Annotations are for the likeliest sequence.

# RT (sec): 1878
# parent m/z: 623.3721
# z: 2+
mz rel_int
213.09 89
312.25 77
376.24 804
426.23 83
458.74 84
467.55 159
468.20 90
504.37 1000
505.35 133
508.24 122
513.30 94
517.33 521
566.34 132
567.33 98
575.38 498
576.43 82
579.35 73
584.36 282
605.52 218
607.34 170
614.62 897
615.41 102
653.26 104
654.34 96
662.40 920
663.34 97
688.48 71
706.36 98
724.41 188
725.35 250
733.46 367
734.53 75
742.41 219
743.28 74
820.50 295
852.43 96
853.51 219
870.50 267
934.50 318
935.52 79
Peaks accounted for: y2 = 504.37, y4 = 662.40, p-H2O++ = 614.62, y1 = 376.24, y8++ = 517.33, y3 = 575.38, y5 = 733.46, y7 = 934.50, y6 = 820.50, b6 = 584.36, b9 = 870.50, b8-NH3 = 725.35, b8 = 742.41, b9-NH3 = 853.51, b8-H2O = 724.41, y2 13C = 505.35, b6-H2O = 566.34, y4 13C = 663.34, b9-H2O = 852.43, b5 = 513.30, b2 = 213.09, b4 = 426.23, y3 13C = 576.43, y7 13C = 935.52, b3 = 312.25, y5 13C = 734.53, b8 13C = 743.28
Candidates, best first:
* VLVNSASAQK(tmt), 99%
Modified residues: a TMT 6/10/11-plex tag on K10
Elemental formula: C51[13C]4H97N14[15N]O17
Calculated mass: 1244.7291 Da
Intensity explained: 85%
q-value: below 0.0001
From protein: CLIP-associating protein 2 (CLASP2, O75122)
Residues: 483-492

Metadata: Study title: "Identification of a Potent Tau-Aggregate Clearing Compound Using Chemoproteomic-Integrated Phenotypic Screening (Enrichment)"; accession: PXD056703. Sampled organism(s): Homo sapiens. Conditions of this sample: strain: SH-SY5Y; material: cell lysate; extract: streptavidin enrichment of probe-labelled proteins. Digestion of the proteins employed trypsin. For these measurements the instrument was Orbitrap Fusion Lumos and fragmentation was done by CID. Fragment m/z values are accurate only to about 0.5.